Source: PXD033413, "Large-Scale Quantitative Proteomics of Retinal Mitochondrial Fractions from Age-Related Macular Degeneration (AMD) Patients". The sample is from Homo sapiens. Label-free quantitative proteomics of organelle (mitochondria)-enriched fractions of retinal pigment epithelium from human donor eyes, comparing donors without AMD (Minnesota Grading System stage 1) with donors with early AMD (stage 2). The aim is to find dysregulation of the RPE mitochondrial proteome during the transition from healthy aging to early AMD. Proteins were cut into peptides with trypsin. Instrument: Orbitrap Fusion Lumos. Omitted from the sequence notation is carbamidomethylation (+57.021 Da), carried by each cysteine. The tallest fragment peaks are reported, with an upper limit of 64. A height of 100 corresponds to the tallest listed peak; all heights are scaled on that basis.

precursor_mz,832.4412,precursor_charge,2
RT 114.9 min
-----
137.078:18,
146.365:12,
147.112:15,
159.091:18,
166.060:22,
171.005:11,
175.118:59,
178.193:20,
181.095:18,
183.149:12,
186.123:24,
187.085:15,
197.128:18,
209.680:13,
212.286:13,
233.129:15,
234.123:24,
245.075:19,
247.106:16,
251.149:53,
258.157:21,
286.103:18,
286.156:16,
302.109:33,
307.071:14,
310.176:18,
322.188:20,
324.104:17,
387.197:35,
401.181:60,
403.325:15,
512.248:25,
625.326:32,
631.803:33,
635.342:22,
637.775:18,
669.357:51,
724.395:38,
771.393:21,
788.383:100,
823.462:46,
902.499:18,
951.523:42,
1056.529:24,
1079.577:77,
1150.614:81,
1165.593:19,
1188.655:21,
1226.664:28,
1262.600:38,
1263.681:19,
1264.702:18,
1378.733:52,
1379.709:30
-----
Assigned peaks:
- y1 +R, 175.118
- y4 +SSY, 512.248
- y5 +L, 625.326
- y6 +V, 724.395
- y7 +V, 823.462
- y8 +Q, 951.523
- y9 +Q, 1079.577
- y10 +A, 1150.614
- y12 +DL, 1378.733
- b2 +VW, 286.156
- b3 +D, 401.181
- a2, 258.157
- Imm-W, 159.091
Peptide matches:
#1 VWDLAQQVVLSSYR	firm, 99%
Chemical formula: C76H118N20O22
Precursor mass error: -3.1 ppm
Cleavages seen: 10 of 13